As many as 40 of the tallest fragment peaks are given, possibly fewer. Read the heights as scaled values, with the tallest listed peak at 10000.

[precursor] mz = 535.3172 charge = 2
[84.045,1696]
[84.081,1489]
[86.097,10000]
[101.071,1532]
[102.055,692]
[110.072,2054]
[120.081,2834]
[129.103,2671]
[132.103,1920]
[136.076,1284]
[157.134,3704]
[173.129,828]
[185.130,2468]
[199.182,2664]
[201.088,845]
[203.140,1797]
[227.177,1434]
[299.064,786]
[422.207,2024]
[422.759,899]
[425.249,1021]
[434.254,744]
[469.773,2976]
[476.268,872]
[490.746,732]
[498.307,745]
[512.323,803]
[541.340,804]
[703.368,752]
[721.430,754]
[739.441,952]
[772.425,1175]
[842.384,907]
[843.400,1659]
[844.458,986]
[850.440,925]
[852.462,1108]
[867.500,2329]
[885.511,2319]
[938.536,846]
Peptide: ALLKDPTQAL
Estimated confidence: 0.99
Runners-up: -
Mods: none | Calculated monoisotopic mass: 1068.6179 Da | Share of listed intensity explained: 64% | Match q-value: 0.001 | Protein: WD repeat and FYVE domain-containing protein 3 (WDFY3, Q8IZQ1) | Residues: 518-527 | Species: Homo sapiens | Precursor neutral mass: 1068.620 Da
Annotation:
* 84.05 = immonium Q-NH3
* 84.08 = immonium K-NH3
* 86.10 = immonium L/I
* 101.07 = immonium Q
* 132.10 = y1
* 157.13 = a2
* 185.13 = b2
* 199.18 = int. LL-CO
* 203.14 = y2
* 227.18 = int. LL
* 425.25 = b8-H2O++
* 434.25 = b8++
* 469.77 = b9++
* 541.34 = b5
* 721.43 = b7-H2O
* 739.44 = b7
* 772.43 = y7
* 867.50 = b8
* 885.51 = y8
* 938.54 = b9

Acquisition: Species of origin: Homo sapiens. Sample conditions: run type: fraction series; strain: SK-N-MC expressing HLA-A*02:01; material: cells; health: Ewing sarcoma; treatment: interferon gamma; dose: 100 IU/mL; time: 24 h; extract: HLA class I peptides (bb7.2 immunoprecipitation); fraction: 9. Digestion protocol: none (no protease). MS/MS on Orbitrap Fusion, fragmentation by HCD.